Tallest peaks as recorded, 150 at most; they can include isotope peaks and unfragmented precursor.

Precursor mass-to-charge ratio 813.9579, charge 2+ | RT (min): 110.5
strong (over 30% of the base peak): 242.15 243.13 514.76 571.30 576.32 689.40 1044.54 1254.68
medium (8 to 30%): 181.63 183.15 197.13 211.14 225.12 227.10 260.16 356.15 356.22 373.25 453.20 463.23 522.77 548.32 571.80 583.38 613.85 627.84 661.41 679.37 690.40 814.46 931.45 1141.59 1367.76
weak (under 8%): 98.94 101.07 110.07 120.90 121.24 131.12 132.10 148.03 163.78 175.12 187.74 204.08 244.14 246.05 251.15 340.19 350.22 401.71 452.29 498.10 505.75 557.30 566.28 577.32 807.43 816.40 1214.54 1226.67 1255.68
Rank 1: IPEVHIPEEPILQL [leaning, 70%]; or IPEVHIPEEPLLQL [doubtful, 25%]
Neutral mass: 1625.901 Da
Fragment assignments (best match):
y1: 132.10
y2: 260.16
y3: 373.25
y5: 583.38
b2: 211.14
b3: 340.19
b5: 576.32
b6: 689.40
b9: 1044.54
b9 2+: 522.77
b10: 1141.59
b10 2+: 571.30
b11: 1254.68
b11 2+: 627.84
b12: 1367.76
y2-H2O: 242.15
y2-NH3: 243.13
y3-NH3: 356.22
a2: 183.15
a6: 661.41
PE internal: 227.10
HI internal: 251.15
VHI internal: 350.22
PEE internal: 356.15
PILQ internal: 452.29
PEEP internal: 453.20
PEVH internal: 463.23
PEEPIL internal: 679.37
imm. Q: 101.07
imm. H: 110.07
y2-NH3 isotope: 244.14
b10 2+ isotope: 571.80
b5 isotope: 577.32
b6 isotope: 690.40
b11 isotope: 1255.68

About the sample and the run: The sample is from Arabidopsis thaliana. Recorded for this sample: genotype: DCS1 overexpression (YFP tag); treatment: immunoprecipitation bait DCS1 (YFP tag). Digestion was done with trypsin. The instrument in this experiment was Orbitrap Fusion; ions were fragmented by HCD.